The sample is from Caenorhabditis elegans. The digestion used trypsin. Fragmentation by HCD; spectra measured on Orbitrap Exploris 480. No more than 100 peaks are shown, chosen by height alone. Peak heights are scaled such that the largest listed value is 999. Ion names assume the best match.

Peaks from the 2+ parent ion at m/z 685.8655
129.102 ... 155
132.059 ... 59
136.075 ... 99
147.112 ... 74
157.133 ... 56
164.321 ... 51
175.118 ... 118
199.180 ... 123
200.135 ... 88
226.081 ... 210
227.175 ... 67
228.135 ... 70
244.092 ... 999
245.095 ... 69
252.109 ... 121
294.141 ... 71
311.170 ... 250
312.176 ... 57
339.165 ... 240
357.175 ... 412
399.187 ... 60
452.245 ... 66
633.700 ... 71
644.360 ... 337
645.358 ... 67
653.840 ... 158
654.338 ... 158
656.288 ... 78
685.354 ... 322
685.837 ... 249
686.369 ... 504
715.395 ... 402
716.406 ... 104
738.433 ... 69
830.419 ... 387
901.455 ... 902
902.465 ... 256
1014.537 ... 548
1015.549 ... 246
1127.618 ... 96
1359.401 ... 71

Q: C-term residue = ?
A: Lysine, written K.

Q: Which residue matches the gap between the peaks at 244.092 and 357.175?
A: It works out to 113.083, which fits leucine or isoleucine (L/I) (residue mass 113.084).

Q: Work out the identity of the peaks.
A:
147.112  y1
644.360  y6
715.395  y7
830.419  y8
901.455  y9
1014.537  y10
1127.618  y11
244.092  b2
357.175  b3
129.102  y1-H2O
226.081  b2-H2O
339.165  b3-H2O
452.245  b4-H2O
199.180  internal-II-CO
227.175  internal-II
399.187  internal-PSDV
245.095  b2 13C
645.358  y6 13C
902.465  y9 13C
1015.549  y10 13C

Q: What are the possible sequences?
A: ENIIADAPSDVVK (confidence 90%)

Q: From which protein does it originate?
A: Thymidylate synthase (Q9Y052), residues 7 to 19 (other genes whose proteins hold it: 1).

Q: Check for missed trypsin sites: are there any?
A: None present.

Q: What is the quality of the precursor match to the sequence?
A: By calculation the m/z is 685.8617, which means an error of +5.5 ppm.

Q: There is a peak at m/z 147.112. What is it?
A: Peak at m/z 147.112, assigned y1: the last residue (K), charge 1+.